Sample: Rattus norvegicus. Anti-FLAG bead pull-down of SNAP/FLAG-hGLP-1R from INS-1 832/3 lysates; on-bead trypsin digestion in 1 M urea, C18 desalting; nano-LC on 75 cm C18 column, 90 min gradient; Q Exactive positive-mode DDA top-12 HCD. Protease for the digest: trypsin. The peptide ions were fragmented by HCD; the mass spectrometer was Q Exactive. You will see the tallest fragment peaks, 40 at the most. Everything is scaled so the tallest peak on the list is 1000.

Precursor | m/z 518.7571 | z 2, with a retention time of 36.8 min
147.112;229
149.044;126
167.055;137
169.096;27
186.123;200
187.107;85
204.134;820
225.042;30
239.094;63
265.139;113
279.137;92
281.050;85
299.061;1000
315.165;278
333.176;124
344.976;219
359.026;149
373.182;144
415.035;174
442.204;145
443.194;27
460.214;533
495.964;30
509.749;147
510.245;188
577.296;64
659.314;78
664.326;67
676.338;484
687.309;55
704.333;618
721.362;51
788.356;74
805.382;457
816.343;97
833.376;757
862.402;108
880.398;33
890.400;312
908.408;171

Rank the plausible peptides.
RSESPFEGK 0.99

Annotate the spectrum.
147.112 (y1) | 186.123 (y2-H2O) | 187.107 (y2-NH3) | 204.134 (y2) | 279.137 (b5++) | 315.165 (y3-H2O) | 333.176 (y3) | 373.182 (b3) | 442.204 (b4-H2O) | 460.214 (b4) | 509.749 (prec-H2O++) | 510.245 (prec-NH3++) | 577.296 (y5) | 664.326 (y6) | 676.338 (a6) | 687.309 (b6-NH3) | 704.333 (b6) | 805.382 (a7) | 816.343 (b7-NH3) | 833.376 (b7) | 862.402 (a8) | 880.398 (y8) | 890.400 (b8)

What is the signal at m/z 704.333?
Ion b6 is the peak at m/z 704.333: the first 6 residues (RSESPF), charge 1+.

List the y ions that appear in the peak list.
y1, y2, y3, y5, y6 and y8.